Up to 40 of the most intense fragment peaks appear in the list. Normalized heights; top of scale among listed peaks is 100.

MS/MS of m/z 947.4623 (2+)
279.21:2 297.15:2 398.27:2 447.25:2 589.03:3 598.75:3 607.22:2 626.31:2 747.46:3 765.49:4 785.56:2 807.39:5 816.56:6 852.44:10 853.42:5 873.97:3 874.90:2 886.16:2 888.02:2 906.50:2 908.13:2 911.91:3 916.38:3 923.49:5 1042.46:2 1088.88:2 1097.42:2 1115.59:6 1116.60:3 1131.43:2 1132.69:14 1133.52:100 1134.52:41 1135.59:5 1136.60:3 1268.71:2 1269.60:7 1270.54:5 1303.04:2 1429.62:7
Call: FDTTC[Carbamidomethyl]K[Label:13C(6)15N(2)]PLASTTQYSR[Label:13C(6)15N(4)]
Estimated probability: 99%
PTMs: carbamidomethylation on C5, a heavy SILAC label on K6 and a heavy SILAC label on R16
Molecular formula: C68[13C]12H126N16[15N]6O28S
Calculated monoisotopic mass: 1892.9057 Da
Error: +2.3 ppm
Bond coverage: 8 of 15
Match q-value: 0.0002
Taxon: Homo sapiens
Order not fixed by the main ion series: P7-L8, T11-R16
Peak labels:
| m/z | ion |
|---|---|
| 765.49 | y6 |
| 852.44 | y7 +S |
| 923.49 | y8 +A |
| 1133.52 | y10 +PL |
| 1269.60 | y11 +K[Label:13C(6)15N(2)] |
| 1429.62 | y12 +C[Carbamidomethyl] |
| 816.56 | y14^2 +TT |
| 873.97 | y15^2 +D |
| 1042.46 | b9 |
| 747.46 | y6-H2O |
| 906.50 | y8-NH3 |
| 1115.59 | y10-H2O |
| 447.25 | b4-H2O |
| 607.22 | b5-H2O |
| 853.42 | y7 iso1 |
| 1134.52 | y10 iso1 |
| 1270.54 | y11 iso1 |

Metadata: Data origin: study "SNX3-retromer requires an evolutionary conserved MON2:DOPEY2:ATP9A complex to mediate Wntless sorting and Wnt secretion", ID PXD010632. The biological source of the sample is Homo sapiens. Recorded for this sample: strain: RPE-1; material: cell lysate; extract: GFP nanotrap immunoprecipitation; silac channels: GFP (light), GFP-SNX3 (medium), GFP-SNX12 (heavy). Proteins were subjected to digestion with trypsin. These are CID spectra acquired on LTQ Orbitrap Velos. The fragment scans are low resolution (about ±0.5 m/z).